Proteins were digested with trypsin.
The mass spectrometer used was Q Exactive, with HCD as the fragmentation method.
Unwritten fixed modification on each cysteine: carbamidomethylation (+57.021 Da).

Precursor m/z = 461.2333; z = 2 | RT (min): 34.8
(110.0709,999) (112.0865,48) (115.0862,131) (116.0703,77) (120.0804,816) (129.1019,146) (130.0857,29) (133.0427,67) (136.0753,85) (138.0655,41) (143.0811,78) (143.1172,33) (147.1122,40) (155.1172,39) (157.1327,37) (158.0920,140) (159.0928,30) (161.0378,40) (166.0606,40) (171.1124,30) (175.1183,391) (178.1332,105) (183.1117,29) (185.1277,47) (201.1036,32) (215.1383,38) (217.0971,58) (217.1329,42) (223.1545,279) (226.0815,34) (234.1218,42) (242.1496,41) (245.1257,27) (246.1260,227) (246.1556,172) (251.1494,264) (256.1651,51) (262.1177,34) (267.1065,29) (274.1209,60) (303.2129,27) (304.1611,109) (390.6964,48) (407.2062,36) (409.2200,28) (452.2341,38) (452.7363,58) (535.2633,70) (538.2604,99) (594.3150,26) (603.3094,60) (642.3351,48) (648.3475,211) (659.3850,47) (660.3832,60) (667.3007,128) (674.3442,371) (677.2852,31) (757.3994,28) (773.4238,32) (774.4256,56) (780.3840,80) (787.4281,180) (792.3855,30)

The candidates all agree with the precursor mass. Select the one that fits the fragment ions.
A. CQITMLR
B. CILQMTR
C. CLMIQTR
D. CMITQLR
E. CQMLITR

CILQMTR (B).

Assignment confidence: fairly confident, 90%
Matched peaks: imm R-NH3 112.0865, a1 133.0427, y1-NH3 158.0920, y1 175.1183, a2 246.1260, b2 274.1209, y3 407.2062, y4 535.2633, y5 648.3475